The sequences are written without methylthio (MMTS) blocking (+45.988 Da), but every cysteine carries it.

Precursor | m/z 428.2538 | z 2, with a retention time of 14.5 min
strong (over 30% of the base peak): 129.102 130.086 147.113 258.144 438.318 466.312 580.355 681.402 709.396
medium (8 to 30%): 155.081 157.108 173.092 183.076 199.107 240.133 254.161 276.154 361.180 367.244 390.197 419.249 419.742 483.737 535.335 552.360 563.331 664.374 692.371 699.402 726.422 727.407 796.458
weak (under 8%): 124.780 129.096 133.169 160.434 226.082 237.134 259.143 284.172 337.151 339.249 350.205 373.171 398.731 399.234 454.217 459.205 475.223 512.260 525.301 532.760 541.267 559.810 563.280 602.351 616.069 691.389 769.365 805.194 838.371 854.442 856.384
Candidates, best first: {"RPLVNEK": 0.99}
Modified residues: none | Chemical formula: C37H66N12O11 | Intensity explained: 70% | Precursor neutral mass: 854.493 Da | Order taken from the database: none
Interpreted peaks:
147.113 → y1 +K
276.154 → y2 +E
390.197 → y3 +N
602.351 → y5 +LV
699.402 → y6 +P
350.205 → y6 2+
254.161 → b2 +RP
367.244 → b3 +L
466.312 → b4 +V
580.355 → b5 +N
709.396 → b6 +E
129.102 → y1-H2O
130.086 → y1-NH3
258.144 → y2-H2O
373.171 → y3-NH3
237.134 → b2-NH3
563.331 → b5-NH3
691.389 → b6-H2O
692.371 → b6-NH3
339.249 → a3
438.318 → a4
552.360 → a5
681.402 → a6
419.249 → parent-H2O 2+
419.742 → parent-NH3 2+

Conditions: Sample organism: Marchantia polymorpha. Digest: trypsin. These are HCD spectra acquired on Orbitrap Exploris 480.